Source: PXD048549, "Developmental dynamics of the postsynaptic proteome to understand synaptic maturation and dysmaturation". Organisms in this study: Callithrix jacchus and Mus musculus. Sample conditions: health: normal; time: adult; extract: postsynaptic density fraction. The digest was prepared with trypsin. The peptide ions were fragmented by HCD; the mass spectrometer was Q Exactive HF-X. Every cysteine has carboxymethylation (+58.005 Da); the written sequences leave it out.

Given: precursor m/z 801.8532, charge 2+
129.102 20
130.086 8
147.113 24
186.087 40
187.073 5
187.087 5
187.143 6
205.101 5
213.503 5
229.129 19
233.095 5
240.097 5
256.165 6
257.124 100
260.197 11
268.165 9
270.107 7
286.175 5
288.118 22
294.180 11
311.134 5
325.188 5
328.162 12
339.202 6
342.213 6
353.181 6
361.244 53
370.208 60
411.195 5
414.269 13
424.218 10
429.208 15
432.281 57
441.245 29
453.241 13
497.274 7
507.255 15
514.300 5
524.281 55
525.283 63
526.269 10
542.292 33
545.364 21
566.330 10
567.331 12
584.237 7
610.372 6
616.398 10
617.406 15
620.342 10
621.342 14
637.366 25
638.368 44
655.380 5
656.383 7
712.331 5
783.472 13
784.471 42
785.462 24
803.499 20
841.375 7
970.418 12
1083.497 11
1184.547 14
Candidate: ADTMTLEEKCEFK
Confidence: 90%
Other possibilities: none in contention
PTMs: only the fixed ones
Chemical formula: C67H107N15O26S2
Calculated mass: 1601.6953 Da
Precursor error: -2.2 ppm
Intensity explained: 14%
Bond coverage: 10 of 12
Peak assignments:
129.102 20 y1-H2O
130.086 8 y1-NH3
147.113 24 y1
186.087 40 unassigned
187.073 5 b2
187.087 5 unassigned
187.143 6 unassigned
205.101 5 unassigned
213.503 5 unassigned
229.129 19 unassigned
233.095 5 unassigned
240.097 5 unassigned
256.165 6 unassigned
257.124 100 unassigned
260.197 11 unassigned
268.165 9 unassigned
270.107 7 b3-H2O
286.175 5 unassigned
288.118 22 b3
294.180 11 y2
311.134 5 unassigned
325.188 5 unassigned
328.162 12 unassigned
339.202 6 unassigned
342.213 6 unassigned
353.181 6 unassigned
361.244 53 unassigned
370.208 60 unassigned
411.195 5 unassigned
414.269 13 unassigned
424.218 10 unassigned
429.208 15 unassigned
432.281 57 unassigned
441.245 29 unassigned
453.241 13 unassigned
497.274 7 unassigned
507.255 15 unassigned
514.300 5 unassigned
524.281 55 unassigned
525.283 63 unassigned
526.269 10 unassigned
542.292 33 unassigned
545.364 21 unassigned
566.330 10 unassigned
567.331 12 unassigned
584.237 7 y4
610.372 6 unassigned
616.398 10 unassigned
617.406 15 unassigned
620.342 10 unassigned
621.342 14 unassigned
637.366 25 unassigned
638.368 44 unassigned
655.380 5 unassigned
656.383 7 unassigned
712.331 5 y5
783.472 13 unassigned
784.471 42 unassigned
785.462 24 unassigned
803.499 20 unassigned
841.375 7 y6
970.418 12 y7
1083.497 11 y8
1184.547 14 y9